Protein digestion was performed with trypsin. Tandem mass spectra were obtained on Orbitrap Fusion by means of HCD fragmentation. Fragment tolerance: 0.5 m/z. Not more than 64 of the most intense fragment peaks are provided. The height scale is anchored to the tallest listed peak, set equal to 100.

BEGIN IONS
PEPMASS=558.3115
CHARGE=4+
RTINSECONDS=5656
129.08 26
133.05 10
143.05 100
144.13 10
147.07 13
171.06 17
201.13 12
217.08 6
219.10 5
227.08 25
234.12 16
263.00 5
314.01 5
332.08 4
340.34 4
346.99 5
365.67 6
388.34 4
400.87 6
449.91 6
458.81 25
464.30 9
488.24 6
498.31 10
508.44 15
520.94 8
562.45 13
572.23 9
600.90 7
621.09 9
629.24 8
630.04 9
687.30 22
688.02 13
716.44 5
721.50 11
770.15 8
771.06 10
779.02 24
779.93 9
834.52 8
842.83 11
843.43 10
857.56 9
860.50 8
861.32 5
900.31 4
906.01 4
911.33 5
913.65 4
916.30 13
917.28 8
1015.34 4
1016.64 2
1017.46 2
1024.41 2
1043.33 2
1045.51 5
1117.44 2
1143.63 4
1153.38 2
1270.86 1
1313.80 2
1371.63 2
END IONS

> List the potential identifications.
GIFDIKDAINQVADRLNISK (confidence 99%)

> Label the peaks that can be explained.
147.07 [y1], 234.12 [y2], 365.67 [y6^2], 916.30 [y8], 458.81 [y8^2], 508.44 [y9^2], 1143.63 [y10], 572.23 [y10^2], 629.24 [y11^2], 721.50 [y13^2], 779.02 [y14^2], 842.83 [y15^2], 562.45 [y15^3], 171.06 [b2], 860.50 [b8], 129.08 [y1-H2O], 143.05 [a2], 861.32 [b8 M+1], 917.28 [y8 M+1]